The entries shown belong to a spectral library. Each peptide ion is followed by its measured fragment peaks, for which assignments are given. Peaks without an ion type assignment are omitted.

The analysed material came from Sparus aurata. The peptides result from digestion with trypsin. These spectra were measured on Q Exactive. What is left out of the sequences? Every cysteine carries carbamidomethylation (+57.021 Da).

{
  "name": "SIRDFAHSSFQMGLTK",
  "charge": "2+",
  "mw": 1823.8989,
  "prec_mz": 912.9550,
  "ms2": {"129.102": [1.00, "y1-18"], "130.085": [0.39, "y1-17"], "147.112": [0.58, "y1"], "173.127": [0.22, "a2"], "201.122": [0.19, "b2"], "248.159": [0.47, "y2"], "418.264": [0.34, "y4"], "574.773": [0.20, "b10^2"], "638.803": [0.51, "b11^2"], "690.352": [0.19, "b6"], "704.324": [0.30, "b12^2"], "732.833": [0.92, "b13^2"], "827.410": [0.43, "b7"], "830.898": [0.19, "b15-18^2"], "839.899": [0.30, "b15^2"], "903.947": [0.43, "precursor-18^2"], "904.447": [0.62, "precursor-18^2 M+1"], "998.494": [0.32, "y9"], "1379.642": [0.23, "a12"], "1407.633": [0.25, "b12"]}
}
Confidence: firm, 98%